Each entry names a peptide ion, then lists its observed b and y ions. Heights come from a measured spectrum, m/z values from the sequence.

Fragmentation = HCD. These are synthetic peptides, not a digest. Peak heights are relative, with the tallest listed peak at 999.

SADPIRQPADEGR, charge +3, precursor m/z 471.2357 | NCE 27
159.076	210	b2
232.140	30	y2
274.103	120	b3
322.654	30	y6^2+
361.183	70	y3
464.733	40	y8^2+
476.210	60	y4
521.275	60	y9^2+
547.247	20	y5
569.802	999	y10^2+
619.294	20	b12^2+
627.315	539	y11^2+
644.300	40	y6
662.834	40	y12^2+
768.400	20	b7

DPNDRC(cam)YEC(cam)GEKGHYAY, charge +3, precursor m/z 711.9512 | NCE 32
182.081	699	y1
213.087	90	b2
253.118	509	y2
327.130	90	b3
369.682	30	y6^2+
379.648	120	b6^2+
416.182	70	y3
442.157	70	b4
461.180	120	b7^2+
462.714	40	y8^2+
525.701	280	b8^2+
542.729	80	y9^2+
553.241	70	y4
598.258	120	b5
605.716	60	b9^2+
610.262	80	y5
738.357	90	y6
758.289	130	b6
791.306	70	b13^2+
846.848	140	y13^2+
859.836	999	b14^2+
904.362	120	y14^2+
921.352	140	b7
924.421	160	y8
941.368	150	b15^2+
961.383	180	y15^2+
976.886	70	b16^2+
1050.395	230	b8
1084.452	100	y9
1396.489	40	b11

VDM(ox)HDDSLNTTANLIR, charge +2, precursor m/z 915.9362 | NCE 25
175.119	170	y1
215.103	10	b2
288.203	80	y2
362.138	50	b3
401.287	60	y3
499.197	110	b4
515.330	100	y4
586.367	80	y5
614.224	150	b5
687.415	130	y6
729.251	140	b6
735.371	330	y13^2+
788.462	110	y7
808.888	999	y14^2+
816.283	50	b7
866.402	210	y15^2+
902.505	260	y8
929.367	90	b8
1015.589	110	y9
1043.410	80	b9
1102.621	190	y10
1144.458	40	b10
1217.648	170	y11
1245.505	30	b11
1316.542	30	b12
1332.675	210	y12
1430.585	30	b13
1469.734	70	y13
1543.669	40	b14
1656.753	70	b15

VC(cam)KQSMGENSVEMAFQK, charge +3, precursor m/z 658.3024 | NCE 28
147.113	90	y1
260.106	190	b2
275.171	100	y2
377.184	10	y6^2+
388.201	40	b3
422.240	160	y3
426.718	20	y7^2+
460.702	60	b8^2+
493.277	190	y4
516.260	90	b4
517.723	110	b9^2+
527.255	10	y9^2+
561.239	200	b10^2+
603.292	20	b5
624.317	340	y5
734.332	80	b6
753.360	999	y6
776.334	40	b14^2+
791.354	40	b7
793.353	20	y14^2+
849.868	20	b15^2+
852.428	300	y7
857.400	170	y15^2+
920.396	100	b8
937.416	160	y16^2+
939.460	230	y8
1034.439	50	b9
1053.503	150	y9
1121.471	60	b10
1239.567	50	y11

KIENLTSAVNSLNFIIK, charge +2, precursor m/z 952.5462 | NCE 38
147.113	761	y1
242.186	357	b2
260.197	999	y2
371.229	595	b3
373.281	357	y3
478.774	71	b9^2+
485.272	214	b4
520.349	428	y4
535.796	48	b10^2+
579.312	595	b11^2+
598.356	357	b5
634.392	500	y5
699.404	238	b6
747.476	167	y6
766.409	214	b14^2+
786.436	190	b7
834.508	190	y7
857.473	571	b8
948.551	476	y8
956.541	595	b9
1047.620	309	y9
1070.584	262	b10
1118.657	238	y10
1157.616	309	b11
1205.689	476	y11
1270.700	190	b12
1306.737	428	y12
1384.743	167	b13
1419.821	48	y13
1533.864	48	y14

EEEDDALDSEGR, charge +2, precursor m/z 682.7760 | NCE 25
175.119	30	y1
232.140	160	y2
259.092	210	b2
361.183	120	y3
388.135	60	b3
448.215	380	y4
489.212	10	y9^2+
503.162	10	b4
553.733	70	y10^2+
563.242	999	y5
618.189	30	b5
676.326	809	y6
689.226	70	b6
747.363	470	y7
802.310	40	b7
862.390	360	y8
917.337	40	b8
977.417	440	y9
1106.460	470	y10

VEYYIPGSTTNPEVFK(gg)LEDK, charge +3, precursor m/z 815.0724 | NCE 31
147.113	40	y1
229.118	340	b2
262.140	60	y2
391.182	50	y3
392.182	330	b3
504.266	80	y4
555.245	130	b4
609.822	70	y9^2+
668.329	50	b5
746.404	60	y5
811.407	20	y13^2+
839.918	20	y14^2+
888.444	999	y15^2+
893.473	160	y6
944.986	140	y16^2+
992.541	70	y7
1121.584	20	y8
1218.636	340	y9
1332.679	70	y10
1433.727	40	y11
1534.775	10	y12
1621.807	10	y13
1775.881	20	y15